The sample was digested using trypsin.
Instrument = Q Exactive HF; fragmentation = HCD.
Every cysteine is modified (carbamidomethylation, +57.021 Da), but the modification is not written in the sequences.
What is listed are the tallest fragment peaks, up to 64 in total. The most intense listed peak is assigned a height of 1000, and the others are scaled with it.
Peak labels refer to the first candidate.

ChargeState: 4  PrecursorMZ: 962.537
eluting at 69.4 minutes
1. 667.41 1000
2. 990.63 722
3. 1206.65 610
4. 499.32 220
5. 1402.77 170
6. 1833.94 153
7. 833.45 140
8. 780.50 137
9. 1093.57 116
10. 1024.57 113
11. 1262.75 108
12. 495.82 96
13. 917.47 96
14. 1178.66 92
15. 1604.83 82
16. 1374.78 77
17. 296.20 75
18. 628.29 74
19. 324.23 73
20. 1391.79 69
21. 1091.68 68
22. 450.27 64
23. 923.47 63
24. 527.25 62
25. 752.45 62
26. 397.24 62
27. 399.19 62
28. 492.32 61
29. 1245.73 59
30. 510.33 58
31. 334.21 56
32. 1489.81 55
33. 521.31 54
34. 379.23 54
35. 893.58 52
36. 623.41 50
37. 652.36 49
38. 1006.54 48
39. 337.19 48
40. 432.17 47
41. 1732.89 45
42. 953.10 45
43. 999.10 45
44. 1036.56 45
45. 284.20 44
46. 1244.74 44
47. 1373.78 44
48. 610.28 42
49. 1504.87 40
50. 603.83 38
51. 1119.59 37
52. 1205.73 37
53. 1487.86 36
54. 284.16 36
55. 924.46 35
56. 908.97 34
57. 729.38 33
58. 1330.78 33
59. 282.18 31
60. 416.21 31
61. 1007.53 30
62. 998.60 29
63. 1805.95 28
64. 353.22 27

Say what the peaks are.
y5 499.32, y7 667.41, y7++ 334.21, y8 780.50, y9 893.58, y10 990.63, y10++ 495.82, y11 1091.68, y12 1205.73, y13 1262.75, y14 1391.79, y15 1504.87, b3 284.20, b7 833.45, b9 1093.57, b10 1206.65, b10++ 603.83, b11++ 652.36, b12 1402.77, b13 1489.81, b14 1604.83, b15 1732.89, b16 1833.94, b16++ 917.47, y13-H2O 1244.74, y13-NH3 1245.73, y14-H2O 1373.78, y15-NH3 1487.86, y20-H2O++ 998.60, a10 1178.66, a12 1374.78, a16 1805.95, int. IPA 282.18, int. PVS 284.16, int. PVV 296.20, int. PLI 324.23, int. PAPA 337.19, int. APAI 353.22, int. IPAP 379.23, int. LPVS 397.24, int. PVSD 399.19, int. SDQT 432.17, int. PAPAI 450.27, int. PLIPA 492.32, int. PVVTL 510.33, int. PAPAIA 521.31, int. PVSDQ 527.25, int. PVVTLL 623.41, y20-H2O++ 13C 999.10

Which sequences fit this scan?
GLIETYRPYLPVSDQTPVVTLLEGNTPLIPAPAIAK - high, 99%

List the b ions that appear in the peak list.
b3, b7, b9, b10, b11, b12, b13, b14, b15 and b16.